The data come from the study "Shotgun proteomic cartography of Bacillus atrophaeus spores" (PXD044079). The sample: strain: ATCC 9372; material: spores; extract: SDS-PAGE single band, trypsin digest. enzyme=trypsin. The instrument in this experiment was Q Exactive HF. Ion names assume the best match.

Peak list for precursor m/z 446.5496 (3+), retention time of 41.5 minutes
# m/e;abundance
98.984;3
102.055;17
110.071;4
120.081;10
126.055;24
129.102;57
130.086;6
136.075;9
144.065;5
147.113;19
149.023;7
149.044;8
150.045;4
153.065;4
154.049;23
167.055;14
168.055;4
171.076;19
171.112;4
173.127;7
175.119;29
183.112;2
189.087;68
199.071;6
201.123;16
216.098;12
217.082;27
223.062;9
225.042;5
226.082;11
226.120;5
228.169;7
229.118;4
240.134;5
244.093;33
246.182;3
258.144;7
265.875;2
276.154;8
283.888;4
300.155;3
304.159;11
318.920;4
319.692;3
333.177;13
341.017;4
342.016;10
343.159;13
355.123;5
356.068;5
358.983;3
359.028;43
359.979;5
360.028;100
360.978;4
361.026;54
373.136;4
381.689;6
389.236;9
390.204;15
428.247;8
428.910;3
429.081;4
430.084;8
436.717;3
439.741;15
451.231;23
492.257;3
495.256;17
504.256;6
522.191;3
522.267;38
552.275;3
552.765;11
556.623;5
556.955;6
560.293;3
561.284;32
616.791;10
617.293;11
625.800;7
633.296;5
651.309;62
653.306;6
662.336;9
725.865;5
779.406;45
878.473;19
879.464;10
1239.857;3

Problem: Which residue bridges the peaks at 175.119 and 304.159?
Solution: With a residue mass of 129.043, glutamate (E) matches the gap of 129.040.

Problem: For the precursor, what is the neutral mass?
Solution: (m/z − 1.00728) × 3 = 1336.627 Da.

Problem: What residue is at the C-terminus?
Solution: Arginine, R.

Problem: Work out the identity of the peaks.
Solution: 102.06: imm(E), 120.08: imm(F), 175.12: y1, 189.09: a2, 199.07: b2-H2O, 217.08: b2, 226.12: y3++, 304.16: y2, 343.16: int. NEV, 355.12: int. ENE-H2O, 373.14: int. ENE, 381.69: y6-NH3++, 390.20: y6++, 428.25: int. VKEA, 439.74: y7++, 451.23: y3, 495.26: y8-H2O++, 504.26: y8++, 522.27: y4, 552.28: y9-H2O++, 552.77: y9-NH3++, 561.28: y9++, 617.29: y10-NH3++, 625.80: y10++, 633.30: y5-H2O, 651.31: y5, 779.41: y6, 878.47: y7

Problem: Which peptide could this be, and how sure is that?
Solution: SENEVKEAFER
Match confidence: very strong
Runners-up: none close

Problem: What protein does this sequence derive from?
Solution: Pyruvate carboxylase (BATR1942_05205, A0ABM5LVT0), residues 179 to 189.

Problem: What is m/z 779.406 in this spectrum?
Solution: m/z 779.406 is labelled y6, which refers to the last 6 residues (KEAFER), charge 1+.

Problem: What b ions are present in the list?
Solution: b2.

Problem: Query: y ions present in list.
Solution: y1, y2, y3, y4, y5, y6, y7, y8, y9 and y10.